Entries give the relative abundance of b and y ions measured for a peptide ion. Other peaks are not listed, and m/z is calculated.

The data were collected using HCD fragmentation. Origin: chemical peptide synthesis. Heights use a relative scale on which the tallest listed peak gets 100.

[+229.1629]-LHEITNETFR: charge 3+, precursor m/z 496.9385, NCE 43
175.119	29	y1
240.660	52	b2^2
305.182	28	b3^2
322.187	12	y2
343.254	100	b1
361.724	3	b4^2
423.235	19	y3
480.313	85	b2
552.278	10	y4
609.356	30	b3
666.321	14	y5
722.440	1	b4
767.368	20	y6
880.452	4	y7

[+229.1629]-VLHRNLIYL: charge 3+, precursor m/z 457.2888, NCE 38
132.102	19	y1
290.194	1	b3^2
295.165	17	y2
329.239	8	b1
368.245	16	b4^2
425.266	81	b5^2
442.323	7	b2
481.809	100	b6^2
538.351	48	b7^2
579.382	3	b3
619.882	5	b8^2
962.610	4	b6

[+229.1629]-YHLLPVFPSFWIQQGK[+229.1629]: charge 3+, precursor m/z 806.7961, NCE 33
265.650	1	b2^2
322.192	12	b3^2
376.276	17	y1
378.734	21	b4^2
393.234	9	b1
427.260	12	b5^2
433.297	54	y2
476.795	24	b6^2
530.292	32	b2
550.329	15	b7^2
561.356	41	y3
598.855	2	b8^2
642.371	7	b9^2
643.377	50	b3
660.369	2	y9^2
689.414	53	y4
715.905	2	b10^2
733.903	1	y10^2
756.461	100	b4
802.498	33	y5
808.945	2	b11^2
853.513	6	b5
865.487	1	b12^2
952.582	25	b6
988.578	22	y6
1099.650	32	b7
1135.646	5	y7
1222.678	4	y8
1283.735	1	b9
1319.731	14	y9
1430.803	4	b10
1466.799	2	y10
1616.883	1	b11

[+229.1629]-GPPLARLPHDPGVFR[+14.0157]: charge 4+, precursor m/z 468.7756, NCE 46
189.135	28	y1
287.192	87	b1
295.176	7	y5^2
336.203	10	y2
384.244	24	b2
411.263	100	b6^2
435.271	8	y3
467.805	18	b7^2
492.293	38	y4
516.332	9	b8^2
584.861	1	b9^2
589.346	32	y5
594.381	16	b4
642.375	1	b10^2
665.418	13	b5
704.373	3	y6

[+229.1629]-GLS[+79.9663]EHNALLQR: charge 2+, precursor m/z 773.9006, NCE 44
175.119	100	y1
287.192	75	b1
303.178	21	y2
400.276	35	b2
416.262	16	y3
474.213	5	b6^2
529.346	17	y4
600.383	15	y5
714.426	17	y6
851.485	26	y7
980.527	8	y8

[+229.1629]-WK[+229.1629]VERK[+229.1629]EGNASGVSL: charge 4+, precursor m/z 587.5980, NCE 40
132.102	41	y1
219.134	49	y2
387.257	2	b2^2
416.250	2	b1
436.792	2	b3^2
505.664	1	b6^3
548.678	5	b7^3
567.685	2	b8^3
579.363	1	b5^2
605.700	7	b9^3
629.379	9	b10^3
644.714	1	y14^3
658.389	35	b11^3
677.397	100	b12^3
710.419	10	b13^3
739.430	3	b14^3
943.564	1	b10^2
987.080	4	b11^2
1001.618	6	b4
1015.591	11	b12^2

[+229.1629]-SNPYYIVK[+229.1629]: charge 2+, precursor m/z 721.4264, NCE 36
317.202	52	b1
376.276	89	y1
431.245	100	b2
475.344	71	y2
506.307	1	y6^2
528.298	15	b3
588.428	48	y3
691.361	44	b4
751.492	50	y4
854.425	70	b5
914.555	14	y5
967.509	53	b6
1011.608	84	y6
1066.577	29	b7
1125.651	16	y7

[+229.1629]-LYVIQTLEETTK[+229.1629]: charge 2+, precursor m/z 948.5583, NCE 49
343.254	100	b1
376.276	19	y1
477.323	12	y2
506.318	95	b2
578.371	10	y3
605.386	45	b3
707.414	5	y4
718.470	13	b4
836.456	3	y5
846.529	8	b5
947.576	2	b6
949.540	2	y6
1050.588	1	y7

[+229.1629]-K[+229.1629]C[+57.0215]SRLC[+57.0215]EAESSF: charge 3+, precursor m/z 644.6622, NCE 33
166.086	100	y1
253.118	62	y2
294.218	3	b1^2
340.150	5	y3
374.233	2	b2^2
495.800	5	b4^2
552.342	2	b5^2
587.428	2	b1
632.357	3	b6^2
696.878	21	b7^2
732.397	18	b8^2
796.918	71	b9^2
840.434	44	b10^2
883.950	24	b11^2

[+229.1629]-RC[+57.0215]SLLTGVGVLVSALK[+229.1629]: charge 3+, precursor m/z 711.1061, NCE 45
273.655	3	b2^2
317.171	11	b3^2
373.713	9	b4^2
376.276	96	y1
386.271	10	b1
430.255	13	b5^2
480.779	14	b6^2
489.360	50	y2
509.289	83	b7^2
558.823	28	b8^2
560.397	28	y3
587.334	100	b9^2
633.334	4	b3
636.868	14	b10^2
647.429	84	y4
693.410	6	b11^2
859.581	8	y6
1017.571	39	b7
1116.640	5	b8
1173.661	46	b9
1272.730	8	b10